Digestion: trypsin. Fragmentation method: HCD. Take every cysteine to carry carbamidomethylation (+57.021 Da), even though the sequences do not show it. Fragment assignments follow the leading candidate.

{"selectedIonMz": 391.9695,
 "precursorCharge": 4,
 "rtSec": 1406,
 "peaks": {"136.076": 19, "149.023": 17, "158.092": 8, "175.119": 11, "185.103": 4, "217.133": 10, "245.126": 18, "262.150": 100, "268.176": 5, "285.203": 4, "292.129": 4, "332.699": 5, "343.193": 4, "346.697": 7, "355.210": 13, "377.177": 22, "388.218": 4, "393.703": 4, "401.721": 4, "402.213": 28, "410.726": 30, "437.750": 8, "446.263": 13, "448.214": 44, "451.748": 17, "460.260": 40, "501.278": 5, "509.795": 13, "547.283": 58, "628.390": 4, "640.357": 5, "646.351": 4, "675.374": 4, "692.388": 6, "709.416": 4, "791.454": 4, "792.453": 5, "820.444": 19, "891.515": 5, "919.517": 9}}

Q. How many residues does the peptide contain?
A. 13 residues in total.

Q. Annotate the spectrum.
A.
mz,ion
175.119,y1
262.150,y2
377.177,y3
448.214,y4
547.283,y5
646.351,y6
285.203,b2
692.388,b5
346.697,b5 2+
820.444,b6
410.726,b6 2+
919.517,b7
460.260,b7 2+
509.795,b8 2+
158.092,y1-NH3
245.126,y2-NH3
268.176,b2-NH3
401.721,b6-H2O 2+
402.213,b6-NH3 2+
451.748,b7-NH3 2+
501.278,b8-NH3 2+
792.453,a6
891.515,a7
292.129,internal YQ
136.076,Y immonium

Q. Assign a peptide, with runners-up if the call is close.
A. {"KRPFYQVVVADSR": "99%"}

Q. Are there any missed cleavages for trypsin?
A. The peptide has 1, after K1.

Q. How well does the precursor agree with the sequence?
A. theoretical_mz=391.9703; error=-2.1 ppm.

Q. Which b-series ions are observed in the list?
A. b2, b5, b6, b7 and b8.

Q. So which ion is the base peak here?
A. m/z 262.150 is labelled y2, which refers to the last 2 residues (SR), charge 1+.